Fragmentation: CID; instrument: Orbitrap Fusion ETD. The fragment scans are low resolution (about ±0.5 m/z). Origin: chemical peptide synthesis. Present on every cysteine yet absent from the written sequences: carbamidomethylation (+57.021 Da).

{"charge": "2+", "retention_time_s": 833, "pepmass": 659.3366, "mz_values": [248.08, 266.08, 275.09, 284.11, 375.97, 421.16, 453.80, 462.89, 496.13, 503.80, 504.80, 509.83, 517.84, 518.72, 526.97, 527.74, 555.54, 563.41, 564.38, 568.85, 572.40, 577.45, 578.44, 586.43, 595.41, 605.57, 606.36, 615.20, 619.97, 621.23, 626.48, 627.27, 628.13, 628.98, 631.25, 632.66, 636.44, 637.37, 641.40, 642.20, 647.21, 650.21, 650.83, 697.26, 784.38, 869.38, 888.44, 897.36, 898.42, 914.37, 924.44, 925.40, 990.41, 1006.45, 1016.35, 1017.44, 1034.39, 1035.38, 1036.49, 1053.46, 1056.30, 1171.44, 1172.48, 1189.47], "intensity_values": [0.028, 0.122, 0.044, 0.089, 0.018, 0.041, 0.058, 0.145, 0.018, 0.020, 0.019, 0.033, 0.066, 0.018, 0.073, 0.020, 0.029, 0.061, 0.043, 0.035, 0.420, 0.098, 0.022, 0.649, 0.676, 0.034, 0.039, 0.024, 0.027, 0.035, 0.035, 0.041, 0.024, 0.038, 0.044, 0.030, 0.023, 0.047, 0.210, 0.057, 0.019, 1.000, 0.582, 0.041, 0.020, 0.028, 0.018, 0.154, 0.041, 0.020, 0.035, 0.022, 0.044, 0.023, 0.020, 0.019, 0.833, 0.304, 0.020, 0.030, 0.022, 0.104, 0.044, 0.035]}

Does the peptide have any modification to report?
No, none.

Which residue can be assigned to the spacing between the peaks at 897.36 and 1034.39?
Observed difference: 137.03. Matching residue: histidine (H). Residue mass: 137.06.

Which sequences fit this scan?
YTEFRSLHHK (0.99)

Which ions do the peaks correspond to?
y2 at 284.11, y3 at 421.16, y5 at 621.23, y7 at 924.44, y7(2+) at 462.89, y8 at 1053.46, b5 at 697.26, b6 at 784.38, b7 at 897.36, b8 at 1034.39, b9 at 1171.44, b9(2+) at 586.43, y2-H2O at 266.08, a7 at 869.38, a8 at 1006.45, b9-H2O(2+) or y9(2+) at 577.45, prec-H2O(2+) at 650.21, b7 M+1 at 898.42, y7 M+1 at 925.40, b8 M+1 at 1035.38, b9 M+1 at 1172.48